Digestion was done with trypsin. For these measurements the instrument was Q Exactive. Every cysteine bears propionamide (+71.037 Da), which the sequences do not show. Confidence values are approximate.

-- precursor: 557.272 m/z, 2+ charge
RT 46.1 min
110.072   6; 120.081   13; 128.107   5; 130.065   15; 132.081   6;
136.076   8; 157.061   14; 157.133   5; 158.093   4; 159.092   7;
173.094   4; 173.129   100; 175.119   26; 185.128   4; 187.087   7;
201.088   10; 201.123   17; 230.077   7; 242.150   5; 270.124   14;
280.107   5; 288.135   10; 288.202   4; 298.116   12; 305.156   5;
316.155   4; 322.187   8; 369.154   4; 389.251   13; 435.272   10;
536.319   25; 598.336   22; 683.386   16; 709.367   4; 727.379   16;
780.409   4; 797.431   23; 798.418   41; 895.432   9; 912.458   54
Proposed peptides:
1. EWAEYLFR, 99%
Mods: none
Formula: C54H72N12O14
Calculated mass: 1112.5291 Da
Matched intensity: 33%
Cleavages seen: 6 of 7
Observed mass: 1112.529 Da
Residues the ladder does not order: E1-W2
Assignments: F immonium = 120.081; Y immonium = 136.076; y1-NH3 = 158.093; W immonium = 159.092; y1 = 175.119; a2 = 288.135; b2-H2O = 298.116; y2 = 322.187; b3-H2O = 369.154; y3 = 435.272; y4 = 598.336; y5-H2O = 709.367; y5 = 727.379; y6-H2O = 780.409; y6 = 798.418
Probably co-isolated: SLDNFFTIR, charge 2, m/z 556.79; its peaks: b2 = 201.123; y2 = 288.202; y3 = 389.251; y4 = 536.319; y5 = 683.386; y6 = 797.431; y7 = 912.458